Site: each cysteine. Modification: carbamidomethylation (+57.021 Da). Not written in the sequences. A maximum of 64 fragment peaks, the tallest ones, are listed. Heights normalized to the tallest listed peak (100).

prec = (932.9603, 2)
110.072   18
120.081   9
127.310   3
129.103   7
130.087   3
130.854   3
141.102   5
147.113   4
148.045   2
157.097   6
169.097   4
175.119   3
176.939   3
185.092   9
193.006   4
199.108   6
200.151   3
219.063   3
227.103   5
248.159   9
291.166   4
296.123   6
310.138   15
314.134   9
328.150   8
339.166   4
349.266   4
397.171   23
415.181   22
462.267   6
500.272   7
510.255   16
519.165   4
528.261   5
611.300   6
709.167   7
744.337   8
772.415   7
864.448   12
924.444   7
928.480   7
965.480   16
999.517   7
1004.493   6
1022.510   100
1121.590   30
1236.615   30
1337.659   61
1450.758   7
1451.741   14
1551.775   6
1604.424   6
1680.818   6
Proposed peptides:
1. SPETLTDVGTSSQ(+0.98)VSSLR (0.99)
Modified residues: deamidation on Q13 | Calculated mass: 1863.9062 Da | Intensity explained: 75% | Backbone bonds with an ion: 11 of 17 | Protein match: Protein FAM221A (FAM221A, A4D161) | Neutral mass: 1863.906 Da | Stretches of unproven order: S1-P2, S11-V14, S15-L17
Peak annotations: 1022.51 [y(10)]; 1337.66 [y(13)]; 1121.59 [y(11)]; 1236.62 [y(12)]; 397.17 [b(4)-H2O]; 415.18 [b(4)]; 965.48 [y(9)]; 510.26 [b(5)-H2O]; 310.14 [int PET-H2O]; 864.45 [y(8)]; 185.09 [b(2)]; 314.13 [b(3)]; 328.15 [int PET]; 744.34 [b(7)]; 500.27 [a(5)]; 924.44 [p-NH3++]; 1450.76 [y(14)]; 157.10 [a(2)]; 1004.49 [y(10)-H2O]; 199.11 [int PE-CO]; 296.12 [b(3)-H2O]; 1551.78 [y(15)]; 462.27 [y(4)]; 611.30 [b(6)-H2O]; 1680.82 [y(16)]; 227.10 [int PE]; 528.26 [b(5)]; 175.12 [y(1)]

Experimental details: This one is from Homo sapiens. Acquired with HCD fragmentation.